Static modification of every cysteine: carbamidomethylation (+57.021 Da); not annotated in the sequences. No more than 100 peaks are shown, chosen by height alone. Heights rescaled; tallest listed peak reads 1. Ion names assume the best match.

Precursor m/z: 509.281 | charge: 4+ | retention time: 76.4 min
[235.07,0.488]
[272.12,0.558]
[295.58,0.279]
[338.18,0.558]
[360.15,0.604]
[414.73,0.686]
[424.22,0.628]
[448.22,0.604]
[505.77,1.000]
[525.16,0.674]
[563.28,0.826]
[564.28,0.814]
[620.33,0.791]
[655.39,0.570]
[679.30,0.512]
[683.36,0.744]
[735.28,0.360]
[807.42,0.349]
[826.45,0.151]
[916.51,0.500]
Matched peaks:
- y7, 826.45
- y9++, 505.77
- y10++, 563.28
- b3, 360.15
- b6, 683.36
Top hit: FPDLPLIIDPSHITGDRK (prob. 0.90)
PTMs: none
Molecular formula: C93H148N24O27
Theoretical neutral mass: 2033.0946 Da
Explained intensity: 28%
Observed mass: 2033.095 Da

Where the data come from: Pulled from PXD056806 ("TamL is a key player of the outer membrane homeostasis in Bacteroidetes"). Sample: Flavobacterium johnsoniae. The proteins had been digested by trypsin. Spectrometer: timsTOF Pro.